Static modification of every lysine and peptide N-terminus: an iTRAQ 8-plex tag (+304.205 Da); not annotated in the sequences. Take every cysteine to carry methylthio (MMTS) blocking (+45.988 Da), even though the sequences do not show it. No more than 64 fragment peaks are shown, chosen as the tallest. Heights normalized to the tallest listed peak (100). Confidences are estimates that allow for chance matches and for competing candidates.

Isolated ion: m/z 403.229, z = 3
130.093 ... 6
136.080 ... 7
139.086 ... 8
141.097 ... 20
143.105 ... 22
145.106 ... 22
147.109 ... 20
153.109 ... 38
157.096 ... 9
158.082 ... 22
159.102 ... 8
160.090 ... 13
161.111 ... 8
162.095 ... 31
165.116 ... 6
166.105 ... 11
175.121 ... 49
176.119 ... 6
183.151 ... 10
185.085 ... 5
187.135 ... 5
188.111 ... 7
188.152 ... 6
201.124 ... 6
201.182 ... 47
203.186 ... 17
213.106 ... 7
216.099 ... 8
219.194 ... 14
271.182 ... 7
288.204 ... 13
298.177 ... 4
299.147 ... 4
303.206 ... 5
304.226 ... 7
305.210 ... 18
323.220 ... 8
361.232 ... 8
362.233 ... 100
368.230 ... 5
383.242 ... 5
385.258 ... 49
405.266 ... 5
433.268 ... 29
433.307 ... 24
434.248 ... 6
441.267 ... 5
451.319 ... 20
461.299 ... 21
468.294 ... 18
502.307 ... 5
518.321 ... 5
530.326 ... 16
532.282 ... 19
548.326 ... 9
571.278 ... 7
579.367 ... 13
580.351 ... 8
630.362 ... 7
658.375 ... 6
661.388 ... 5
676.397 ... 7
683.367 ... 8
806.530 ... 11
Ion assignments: 175.121 -> y1 +R, 288.204 -> y2 +L, 385.258 -> y3 +P, 532.282 -> y4 +M(+15.99), 362.233 -> b1 +G, 461.299 -> b2 +V, 548.326 -> b3 +S, 676.397 -> b4 +Q, 368.230 -> y3-NH3, 468.294 -> y4-CH4SO, 530.326 -> b3-H2O, 658.375 -> b4-H2O, 433.307 -> a2, 305.210 -> cleaved tag
Proposed peptides:
- GVSQM(+15.99)PLR - near certain, 99%
Mods: oxidation on M5
Formula: C44[13C]7H90N15[15N]O15S
Share of listed intensity explained: 38%
Bond coverage: 7 of 7
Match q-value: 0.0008
From protein: Bifunctional purine biosynthesis protein ATIC (ATIC, P31939)
Residues: 200-207
Measured neutral mass: 1206.665 Da
Residues the ladder does not order: none

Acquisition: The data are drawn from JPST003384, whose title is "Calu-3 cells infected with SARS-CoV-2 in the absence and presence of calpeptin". The sample originates from Homo sapiens. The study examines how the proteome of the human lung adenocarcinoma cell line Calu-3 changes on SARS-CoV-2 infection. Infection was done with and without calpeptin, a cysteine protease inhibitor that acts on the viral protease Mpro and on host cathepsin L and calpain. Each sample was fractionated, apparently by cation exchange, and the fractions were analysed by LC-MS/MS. Conditions of this sample: strain: Calu-3; material: cells. The proteins were cleaved with trypsin. What were the spectra measured on? TripleTOF 5600.